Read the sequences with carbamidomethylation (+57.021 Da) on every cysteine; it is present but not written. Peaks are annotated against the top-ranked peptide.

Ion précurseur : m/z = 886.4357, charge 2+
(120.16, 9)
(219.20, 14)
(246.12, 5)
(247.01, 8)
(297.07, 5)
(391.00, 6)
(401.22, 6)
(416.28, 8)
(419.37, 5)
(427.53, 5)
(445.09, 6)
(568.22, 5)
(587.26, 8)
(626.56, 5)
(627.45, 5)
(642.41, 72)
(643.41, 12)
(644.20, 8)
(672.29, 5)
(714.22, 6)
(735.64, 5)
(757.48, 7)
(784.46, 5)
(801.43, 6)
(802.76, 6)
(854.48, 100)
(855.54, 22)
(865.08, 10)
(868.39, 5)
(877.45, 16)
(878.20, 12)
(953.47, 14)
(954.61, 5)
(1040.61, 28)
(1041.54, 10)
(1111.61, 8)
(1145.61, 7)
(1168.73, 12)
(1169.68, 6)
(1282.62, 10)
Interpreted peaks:
  219.20 a2
  246.12 y2
  247.01 b2
  401.22 b4-H2O
  416.28 y4
  419.37 b4
  587.26 b6-NH3
  642.41 y6
  714.22 b8-H2O
  757.48 y7
  801.43 b9-H2O
  854.48 y8
  855.54 y8 isotope
  877.45 parent-H2O++
  953.47 y9
  954.61 y9 isotope
  1040.61 y10
  1041.54 y10 isotope
  1111.61 y11
  1168.73 y12
  1169.68 y12 isotope
  1282.62 y13
First choice: FVGDANGASVPDPEAVAR
Assignment confidence: very strong, 99%
Competing matches: none found
Chemical formula: C76H118N22O27
Calculated monoisotopic mass: 1770.8537 Da
Error: +1.8 ppm
Matched intensity: 76%
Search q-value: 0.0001
Protein: Zinc metalloprotease (rseP, A0A1P8QV53)
Protein positions: 82-99
Observed mass: 1770.857 Da
Residues the ladder does not order: F1-V2, G3-D4, P13-E14, A15-V16, A17-R18

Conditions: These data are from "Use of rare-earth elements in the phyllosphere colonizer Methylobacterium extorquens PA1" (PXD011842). Taxonomy: Methylorubrum extorquens PA1. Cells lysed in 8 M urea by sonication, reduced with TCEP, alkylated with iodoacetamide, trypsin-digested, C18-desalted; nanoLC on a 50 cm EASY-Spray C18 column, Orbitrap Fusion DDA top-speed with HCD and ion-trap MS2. The sample: strain: PA1; material: bacterial cells; setting: in planta (Arabidopsis thaliana phyllosphere). Proteins were proteolysed with trypsin. Mass spectrometer: Orbitrap Fusion. Fragmentation method: HCD. Expect fragment mass errors of up to 0.5 m/z.